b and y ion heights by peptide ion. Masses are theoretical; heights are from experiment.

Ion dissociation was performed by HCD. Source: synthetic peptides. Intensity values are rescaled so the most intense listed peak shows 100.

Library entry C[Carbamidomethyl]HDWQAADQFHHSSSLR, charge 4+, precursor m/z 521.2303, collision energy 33
- 970.485 = 13 "y8"
- 823.417 = 41 "y7"
- 798.299 = 17 "b6"
- 727.262 = 37 "b5"
- 686.358 = 100 "y6"
- 678.326 = 68 "y12 2+"
- 642.808 = 94 "y11 2+"
- 607.289 = 76 "y10 2+"
- 599.203 = 33 "b4"
- 549.776 = 17 "y9 2+"
- 549.299 = 59 "y5"
- 485.746 = 22 "y8 2+"
- 462.267 = 17 "y4"
- 428.874 = 7 "y11 3+"
- 413.124 = 44 "b3"
- 412.212 = 37 "y7 2+"
- 399.653 = 8 "b6 2+"
- 375.235 = 6 "y3"
- 364.134 = 17 "b5 2+"
- 343.683 = 12 "y6 2+"
- 300.105 = 25 "b4 2+"
- 298.097 = 42 "b2"
- 288.203 = 2 "y2"
- 175.119 = 17 "y1"

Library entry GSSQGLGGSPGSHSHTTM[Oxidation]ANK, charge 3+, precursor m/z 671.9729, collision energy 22
- 935.429 = 3 "y19 2+"
- 891.913 = 3 "y18 2+"
- 828.385 = 40 "b10"
- 827.884 = 57 "y17 2+"
- 799.373 = 21 "y16 2+"
- 742.831 = 100 "y15 2+"
- 731.332 = 3 "b9"
- 714.320 = 26 "y14 2+"
- 685.810 = 6 "y13 2+"
- 667.298 = 7 "b15 2+"
- 642.294 = 11 "y12 2+"
- 587.278 = 4 "b7"
- 530.257 = 20 "b6"
- 417.173 = 6 "b5"
- 360.151 = 8 "b4"
- 232.093 = 2 "b3"

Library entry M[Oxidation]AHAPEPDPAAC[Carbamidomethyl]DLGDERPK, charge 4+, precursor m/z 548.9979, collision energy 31
- 1231.574 = 3 "y11"
- 1160.536 = 7 "y10"
- 1089.499 = 8 "y9"
- 929.469 = 8 "y8"
- 865.351 = 13 "b8"
- 814.442 = 10 "y7"
- 770.857 = 10 "y14 2+"
- 722.330 = 9 "y13 2+"
- 701.358 = 35 "y6"
- 664.817 = 100 "y12 2+"
- 653.271 = 54 "b6"
- 644.336 = 7 "y5"
- 616.290 = 20 "y11 2+"
- 580.772 = 20 "y10 2+"
- 545.253 = 10 "y9 2+"
- 529.309 = 22 "y4"
- 524.229 = 4 "b5"
- 514.240 = 4 "y14 3+"
- 481.705 = 3 "b9 2+"
- 465.238 = 1 "y8 2+"
- 443.547 = 36 "y12 3+"
- 433.179 = 4 "b8 2+"
- 427.176 = 37 "b4"
- 407.725 = 7 "y7 2+"
- 400.267 = 5 "y3"
- 375.666 = 5 "b7 2+"
- 356.139 = 14 "b3"
- 351.182 = 5 "y6 2+"
- 327.139 = 8 "b6 2+"
- 322.672 = 1 "y5 2+"
- 265.158 = 3 "y4 2+"
- 262.618 = 4 "b5 2+"
- 244.166 = 6 "y2"
- 219.080 = 1 "b2"
- 214.092 = 5 "b4 2+"
- 200.637 = 1 "y3 2+"
- 147.113 = 5 "y1"

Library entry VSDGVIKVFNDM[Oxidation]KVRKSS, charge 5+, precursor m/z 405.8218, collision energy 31
- 1227.615 = 4 "y10"
- 1080.547 = 7 "y9"
- 966.504 = 8 "y8"
- 851.477 = 7 "y7"
- 784.435 = 28 "y13 2+"
- 727.893 = 75 "y12 2+"
- 704.441 = 22 "y6"
- 663.845 = 100 "y11 2+"
- 614.311 = 92 "y10 2+"
- 613.665 = 40 "y16 3+"
- 576.346 = 52 "y5"
- 575.322 = 71 "y15 3+"
- 571.309 = 7 "b6"
- 556.315 = 21 "y14 3+"
- 540.777 = 32 "y9 2+"
- 530.295 = 6 "b10 2+"
- 523.292 = 43 "y13 3+"
- 485.598 = 25 "y12 3+"
- 483.755 = 24 "y8 2+"
- 477.278 = 24 "y4"
- 426.242 = 53 "y7 2+"
- 359.156 = 18 "b4"
- 352.724 = 12 "y6 2+"
- 321.177 = 9 "y3"
- 288.677 = 4 "y5 2+"
- 284.497 = 8 "y7 3+"
- 193.082 = 5 "y2"
- 187.108 = 18 "b2"
- 106.050 = 79 "y1"

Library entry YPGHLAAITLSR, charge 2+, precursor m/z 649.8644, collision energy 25
- 1038.605 = 33 "y10"
- 981.584 = 10 "y9"
- 844.525 = 55 "y8"
- 823.446 = 8 "b8"
- 731.441 = 79 "y7"
- 710.362 = 5 "b7"
- 660.404 = 29 "y6"
- 639.325 = 15 "b6"
- 589.367 = 11 "y5"
- 568.333 = 100 "y11 2+"
- 568.288 = 39 "b5"
- 519.806 = 43 "y10 2+"
- 491.296 = 42 "y9 2+"
- 476.283 = 13 "y4"
- 455.204 = 29 "b4"
- 318.145 = 4 "b3"
- 261.123 = 13 "b2"
- 175.119 = 5 "y1"